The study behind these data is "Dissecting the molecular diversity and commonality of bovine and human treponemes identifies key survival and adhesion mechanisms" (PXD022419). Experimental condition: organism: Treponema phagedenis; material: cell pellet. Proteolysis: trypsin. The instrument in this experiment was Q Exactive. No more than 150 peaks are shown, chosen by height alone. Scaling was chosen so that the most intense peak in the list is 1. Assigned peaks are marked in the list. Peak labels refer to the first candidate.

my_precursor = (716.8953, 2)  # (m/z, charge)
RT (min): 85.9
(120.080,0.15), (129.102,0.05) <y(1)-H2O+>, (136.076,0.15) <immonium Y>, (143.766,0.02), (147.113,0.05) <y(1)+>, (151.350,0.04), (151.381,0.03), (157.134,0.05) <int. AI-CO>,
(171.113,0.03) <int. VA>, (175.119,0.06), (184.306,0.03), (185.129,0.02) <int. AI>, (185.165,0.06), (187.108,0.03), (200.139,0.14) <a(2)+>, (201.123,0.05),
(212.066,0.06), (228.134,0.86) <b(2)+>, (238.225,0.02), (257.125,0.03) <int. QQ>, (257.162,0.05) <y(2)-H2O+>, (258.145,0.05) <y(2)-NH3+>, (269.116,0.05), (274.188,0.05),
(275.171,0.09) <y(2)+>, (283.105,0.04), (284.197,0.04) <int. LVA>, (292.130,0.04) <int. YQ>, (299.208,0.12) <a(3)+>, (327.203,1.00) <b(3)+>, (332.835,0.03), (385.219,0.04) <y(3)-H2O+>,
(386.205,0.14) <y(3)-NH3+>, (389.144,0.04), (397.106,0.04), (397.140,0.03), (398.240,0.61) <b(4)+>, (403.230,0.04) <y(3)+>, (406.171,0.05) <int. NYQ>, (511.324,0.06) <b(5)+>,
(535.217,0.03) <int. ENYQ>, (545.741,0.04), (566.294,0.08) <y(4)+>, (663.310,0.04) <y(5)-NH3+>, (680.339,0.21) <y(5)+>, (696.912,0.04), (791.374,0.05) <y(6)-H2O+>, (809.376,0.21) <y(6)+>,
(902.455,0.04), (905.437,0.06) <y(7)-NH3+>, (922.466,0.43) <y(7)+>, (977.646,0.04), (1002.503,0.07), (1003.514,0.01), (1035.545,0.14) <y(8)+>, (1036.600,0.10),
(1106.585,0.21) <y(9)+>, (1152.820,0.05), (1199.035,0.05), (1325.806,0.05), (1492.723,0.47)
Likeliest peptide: [Carbamyl]-ALVAIIENYQQK - very likely, 90%
Calculated mass: 1431.7722 Da; Error: +2.7 ppm; Intensity explained: 74%; Measured neutral mass: 1431.776 Da